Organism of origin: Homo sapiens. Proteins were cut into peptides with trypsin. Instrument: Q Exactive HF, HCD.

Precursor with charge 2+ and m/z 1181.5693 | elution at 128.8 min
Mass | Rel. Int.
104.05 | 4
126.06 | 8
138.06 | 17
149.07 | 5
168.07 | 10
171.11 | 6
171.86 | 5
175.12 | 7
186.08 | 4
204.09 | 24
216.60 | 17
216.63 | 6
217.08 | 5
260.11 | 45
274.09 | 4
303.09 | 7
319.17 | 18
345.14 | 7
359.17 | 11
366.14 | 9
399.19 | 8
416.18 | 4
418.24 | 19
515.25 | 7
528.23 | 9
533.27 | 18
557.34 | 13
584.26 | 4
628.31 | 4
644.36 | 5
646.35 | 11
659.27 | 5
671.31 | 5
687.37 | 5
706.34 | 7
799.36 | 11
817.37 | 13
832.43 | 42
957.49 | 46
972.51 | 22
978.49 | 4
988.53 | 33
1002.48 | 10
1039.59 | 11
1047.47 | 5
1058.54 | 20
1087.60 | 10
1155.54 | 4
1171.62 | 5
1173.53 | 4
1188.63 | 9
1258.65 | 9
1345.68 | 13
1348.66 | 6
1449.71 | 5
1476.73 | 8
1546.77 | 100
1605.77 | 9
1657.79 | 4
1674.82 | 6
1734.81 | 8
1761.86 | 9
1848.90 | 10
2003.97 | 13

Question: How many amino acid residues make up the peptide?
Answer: 22 residues in total.

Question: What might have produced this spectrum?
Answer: MQVPTAEEMSSLTPESSPELAK 99%

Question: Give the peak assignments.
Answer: 557.34 (y5), 644.36 (y6), 957.49 (y9), 1058.54 (y10), 1171.62 (y11), 1258.65 (y12), 1345.68 (y13), 1476.73 (y14), 1605.77 (y15), 1734.81 (y16), 2003.97 (y19), 1002.48 (y19²⁺), 260.11 (b2), 359.17 (b3), 628.31 (b6), 399.19 (int. PTAE), 528.23 (int. PTAEE), 659.27 (int. PTAEEM), 104.05 (imm M)

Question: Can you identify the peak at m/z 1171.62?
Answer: m/z 1171.62 is identified as y11, representing the last 11 residues (LTPESSPELAK), charge 1+.